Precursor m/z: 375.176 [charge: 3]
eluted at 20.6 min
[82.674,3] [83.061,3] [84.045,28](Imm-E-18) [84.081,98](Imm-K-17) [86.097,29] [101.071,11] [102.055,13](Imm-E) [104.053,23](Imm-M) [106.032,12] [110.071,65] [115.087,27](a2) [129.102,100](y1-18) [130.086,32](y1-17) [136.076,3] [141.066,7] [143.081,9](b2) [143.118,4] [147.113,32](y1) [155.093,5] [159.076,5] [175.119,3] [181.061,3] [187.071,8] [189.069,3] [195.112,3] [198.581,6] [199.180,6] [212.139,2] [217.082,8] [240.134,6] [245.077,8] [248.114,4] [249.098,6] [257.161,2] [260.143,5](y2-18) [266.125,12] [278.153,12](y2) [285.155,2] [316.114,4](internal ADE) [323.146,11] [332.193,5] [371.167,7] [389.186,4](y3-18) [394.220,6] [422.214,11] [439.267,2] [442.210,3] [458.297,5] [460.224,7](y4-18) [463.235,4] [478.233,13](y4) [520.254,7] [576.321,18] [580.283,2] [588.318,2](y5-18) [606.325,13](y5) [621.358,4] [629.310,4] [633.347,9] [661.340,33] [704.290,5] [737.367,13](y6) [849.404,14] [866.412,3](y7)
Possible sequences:
#1 AADEMKAEMK 99%
Modified residues: none
Elemental formula: C45H78N12O17S2
Theoretical neutral mass: 1122.5049 Da
Intensity explained: 54%
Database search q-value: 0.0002
Stretches of unproven order: A7-E8

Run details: The sample was taken from Schistosoma mansoni. Protease: trypsin.